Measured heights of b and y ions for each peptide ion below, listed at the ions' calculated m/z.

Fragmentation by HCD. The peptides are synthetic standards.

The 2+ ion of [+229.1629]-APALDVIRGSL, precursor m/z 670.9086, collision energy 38
x=132.10, intensity=3, label=y1 / x=219.13, intensity=4, label=y2 / x=276.16, intensity=2, label=y3 / x=301.21, intensity=100, label=b1 /
x=398.26, intensity=2, label=b2 / x=432.26, intensity=6, label=y4 / x=469.30, intensity=9, label=b3 / x=520.81, intensity=5, label=y10²⁺ /
x=533.33, intensity=24, label=b8²⁺ / x=545.34, intensity=3, label=y5 / x=561.85, intensity=3, label=b9²⁺ / x=582.38, intensity=9, label=b4 /
x=605.36, intensity=8, label=b10²⁺ / x=644.41, intensity=61, label=y6 / x=697.41, intensity=74, label=b5 / x=759.44, intensity=8, label=y7 /
x=796.48, intensity=27, label=b6 / x=872.52, intensity=7, label=y8 / x=909.56, intensity=9, label=b7 / x=943.56, intensity=6, label=y9 /
x=1040.61, intensity=87, label=y10

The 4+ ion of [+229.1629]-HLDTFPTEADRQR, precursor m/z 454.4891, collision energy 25
x=175.12, intensity=2, label=y1 / x=184.12, intensity=2, label=b1²⁺ / x=230.14, intensity=4, label=y3²⁺ / x=240.66, intensity=2, label=b2²⁺ /
x=298.17, intensity=31, label=b3²⁺ / x=303.18, intensity=1, label=y2 / x=323.17, intensity=4, label=y5²⁺ / x=324.83, intensity=14, label=y8³⁺ /
x=348.70, intensity=18, label=b4²⁺ / x=367.23, intensity=22, label=b1 / x=373.86, intensity=2, label=y9³⁺ / x=387.70, intensity=2, label=y6²⁺ /
x=422.23, intensity=3, label=b5²⁺ / x=438.22, intensity=8, label=y7²⁺ / x=459.28, intensity=4, label=y3 / x=480.31, intensity=3, label=b2 /
x=486.75, intensity=100, label=y8²⁺ / x=560.28, intensity=12, label=y9²⁺ / x=595.34, intensity=9, label=b3 / x=610.80, intensity=20, label=y10²⁺ /
x=668.32, intensity=12, label=y11²⁺ / x=696.39, intensity=15, label=b4 / x=843.46, intensity=4, label=b5

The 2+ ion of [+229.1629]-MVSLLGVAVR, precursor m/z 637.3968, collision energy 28
x=175.12, intensity=100, label=y1 / x=345.22, intensity=12, label=y3 / x=361.21, intensity=91, label=b1 / x=460.28, intensity=63, label=b2 /
x=501.31, intensity=37, label=y5 / x=547.31, intensity=17, label=b3 / x=614.40, intensity=18, label=y6 / x=660.40, intensity=31, label=b4 /
x=727.48, intensity=12, label=y7 / x=773.48, intensity=38, label=b5 / x=814.51, intensity=62, label=y8 / x=830.50, intensity=57, label=b6 /
x=913.58, intensity=76, label=y9 / x=929.57, intensity=36, label=b7 / x=1000.61, intensity=64, label=b8 / x=1099.67, intensity=39, label=b9

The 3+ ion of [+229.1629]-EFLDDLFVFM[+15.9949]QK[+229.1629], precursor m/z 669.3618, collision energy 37
x=326.19, intensity=9, label=y3²⁺ / x=359.21, intensity=8, label=b1 / x=376.28, intensity=31, label=y1 / x=399.72, intensity=7, label=y4²⁺ /
x=504.33, intensity=44, label=y2 / x=506.28, intensity=9, label=b2 / x=619.37, intensity=10, label=b3 / x=651.37, intensity=16, label=y3 /
x=798.44, intensity=18, label=y4 / x=849.42, intensity=100, label=b5 / x=897.51, intensity=4, label=y5 / x=962.50, intensity=70, label=b6 /
x=1109.57, intensity=33, label=b7 / x=1208.64, intensity=7, label=b8

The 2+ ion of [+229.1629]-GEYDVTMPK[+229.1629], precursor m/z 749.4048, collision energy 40
x=287.19, intensity=13, label=b1 / x=376.28, intensity=25, label=y1 / x=416.23, intensity=31, label=b2 / x=473.33, intensity=85, label=y2 /
x=579.30, intensity=9, label=b3 / x=604.37, intensity=9, label=y3 / x=694.32, intensity=100, label=b4 / x=705.42, intensity=8, label=y4 /
x=793.39, intensity=21, label=b5 / x=804.49, intensity=6, label=y5 / x=894.44, intensity=23, label=b6 / x=1025.48, intensity=7, label=b7

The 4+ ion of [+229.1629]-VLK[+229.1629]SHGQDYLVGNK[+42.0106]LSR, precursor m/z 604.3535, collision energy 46
x=175.12, intensity=30, label=y1 / x=262.15, intensity=19, label=y2 / x=329.24, intensity=21, label=b1 / x=341.90, intensity=12, label=b5³⁺ /
x=360.90, intensity=18, label=b6³⁺ / x=375.24, intensity=16, label=y3 / x=400.29, intensity=41, label=b3²⁺ / x=403.59, intensity=20, label=b7³⁺ /
x=441.93, intensity=95, label=b8³⁺ / x=442.32, intensity=9, label=b2 / x=443.81, intensity=100, label=b4²⁺ / x=512.34, intensity=44, label=b5²⁺ /
x=540.85, intensity=39, label=b6²⁺ / x=545.34, intensity=10, label=y4 / x=604.88, intensity=15, label=b7²⁺ / x=659.38, intensity=9, label=y5 /
x=662.39, intensity=92, label=b8²⁺ / x=716.40, intensity=68, label=y6 / x=718.42, intensity=5, label=b15³⁺ / x=743.92, intensity=6, label=b9²⁺ /
x=799.58, intensity=2, label=b3 / x=815.47, intensity=39, label=y7 / x=928.56, intensity=10, label=y8 / x=1091.62, intensity=3, label=y9

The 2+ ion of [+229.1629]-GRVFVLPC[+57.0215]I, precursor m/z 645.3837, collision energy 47
x=132.10, intensity=9, label=y1 / x=287.19, intensity=12, label=b1 / x=292.13, intensity=100, label=y2 / x=345.22, intensity=80, label=b4²⁺ /
x=389.19, intensity=38, label=y3 / x=394.75, intensity=36, label=b5²⁺ / x=443.29, intensity=34, label=b2 / x=451.29, intensity=16, label=b6²⁺ /
x=499.82, intensity=7, label=b7²⁺ / x=542.36, intensity=11, label=b3 / x=689.43, intensity=61, label=b4 / x=788.50, intensity=54, label=b5 /
x=901.58, intensity=12, label=b6

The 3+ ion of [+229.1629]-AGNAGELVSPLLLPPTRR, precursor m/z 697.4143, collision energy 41
x=175.12, intensity=32, label=y1 / x=265.16, intensity=3, label=y4²⁺ / x=301.21, intensity=6, label=b1 / x=313.69, intensity=24, label=y5²⁺ /
x=331.22, intensity=2, label=y2 / x=358.23, intensity=4, label=b2 / x=370.23, intensity=3, label=y6²⁺ / x=426.77, intensity=1, label=y7²⁺ /
x=472.27, intensity=15, label=b3 / x=529.32, intensity=8, label=y4 / x=531.84, intensity=9, label=y9²⁺ / x=543.31, intensity=13, label=b4 /
x=575.36, intensity=5, label=y10²⁺ / x=600.33, intensity=22, label=b5 / x=626.37, intensity=35, label=y5 / x=681.43, intensity=3, label=y12²⁺ /
x=729.37, intensity=100, label=b6 / x=739.46, intensity=7, label=y6 / x=774.47, intensity=1, label=y14²⁺ / x=842.46, intensity=42, label=b7 /
x=852.54, intensity=4, label=y7 / x=941.53, intensity=13, label=b8 / x=965.63, intensity=1, label=y8 / x=1028.56, intensity=11, label=b9 /
x=1062.68, intensity=5, label=y9 / x=1149.71, intensity=3, label=y10 / x=1238.69, intensity=3, label=b11

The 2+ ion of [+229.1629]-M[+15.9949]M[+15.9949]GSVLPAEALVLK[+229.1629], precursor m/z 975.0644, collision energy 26
x=376.28, intensity=77, label=y1 / x=377.21, intensity=18, label=b1 / x=489.36, intensity=60, label=y2 / x=524.24, intensity=8, label=b2 /
x=581.26, intensity=4, label=b3 / x=588.43, intensity=26, label=y3 / x=668.29, intensity=8, label=b4 / x=701.51, intensity=11, label=y4 /
x=767.36, intensity=26, label=b5 / x=772.55, intensity=21, label=y5 / x=786.97, intensity=1, label=y13²⁺ / x=880.45, intensity=71, label=b6 /
x=972.63, intensity=4, label=y7 / x=1048.54, intensity=3, label=b8 / x=1069.68, intensity=100, label=y8 / x=1177.58, intensity=9, label=b9 /
x=1182.77, intensity=26, label=y9 / x=1248.62, intensity=6, label=b10 / x=1281.83, intensity=7, label=y10 / x=1361.70, intensity=8, label=b11 /
x=1368.87, intensity=4, label=y11 / x=1425.89, intensity=7, label=y12 / x=1460.77, intensity=19, label=b12 / x=1573.85, intensity=12, label=b13

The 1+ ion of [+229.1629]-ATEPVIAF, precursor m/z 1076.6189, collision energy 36
x=166.09, intensity=2, label=y1 / x=237.12, intensity=3, label=y2 / x=301.21, intensity=39, label=b1 / x=402.26, intensity=49, label=b2 /
x=531.30, intensity=100, label=b3 / x=546.33, intensity=2, label=y5 / x=628.35, intensity=57, label=b4 / x=727.42, intensity=67, label=b5 /
x=840.50, intensity=24, label=b6 / x=911.54, intensity=7, label=b7

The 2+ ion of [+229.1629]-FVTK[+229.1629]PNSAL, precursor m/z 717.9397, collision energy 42
x=132.10, intensity=2, label=y1 / x=203.14, intensity=2, label=y2 / x=290.17, intensity=2, label=y3 / x=377.24, intensity=100, label=b1 /
x=467.81, intensity=35, label=b4²⁺ / x=476.31, intensity=62, label=b2 / x=501.27, intensity=19, label=y5 / x=516.34, intensity=2, label=b5²⁺ /
x=573.36, intensity=24, label=b6²⁺ / x=577.35, intensity=45, label=b3 / x=616.87, intensity=18, label=b7²⁺ / x=652.39, intensity=5, label=b8²⁺ /
x=858.52, intensity=14, label=y6 / x=934.61, intensity=3, label=b4 / x=959.57, intensity=11, label=y7 / x=1058.64, intensity=8, label=y8

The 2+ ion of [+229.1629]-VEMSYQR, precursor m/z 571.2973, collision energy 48
x=175.12, intensity=100, label=y1 / x=303.18, intensity=12, label=y2 / x=329.24, intensity=40, label=b1 / x=458.28, intensity=96, label=b2 /
x=466.24, intensity=7, label=y3 / x=553.27, intensity=8, label=y4 / x=589.32, intensity=51, label=b3 / x=676.35, intensity=40, label=b4 /
x=684.31, intensity=17, label=y5 / x=813.36, intensity=7, label=y6 / x=839.42, intensity=3, label=b5

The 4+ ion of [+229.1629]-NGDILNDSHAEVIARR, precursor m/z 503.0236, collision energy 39
x=175.12, intensity=18, label=y1 / x=307.71, intensity=3, label=y5²⁺ / x=317.85, intensity=6, label=y8³⁺ / x=344.21, intensity=3, label=b1 /
x=346.86, intensity=4, label=y9³⁺ / x=372.23, intensity=2, label=y6²⁺ / x=401.23, intensity=8, label=b2 / x=402.26, intensity=2, label=y3 /
x=407.75, intensity=13, label=y7²⁺ / x=423.22, intensity=1, label=y11³⁺ / x=476.28, intensity=11, label=y8²⁺ / x=515.34, intensity=2, label=y4 /
x=516.26, intensity=100, label=b3 / x=519.79, intensity=33, label=y9²⁺ / x=577.31, intensity=11, label=y10²⁺ / x=614.41, intensity=2, label=y5 /
x=629.35, intensity=31, label=b4 / x=634.33, intensity=26, label=y11²⁺ / x=690.87, intensity=7, label=y12²⁺ / x=742.43, intensity=4, label=b5 /
x=743.45, intensity=2, label=y6 / x=814.49, intensity=2, label=y7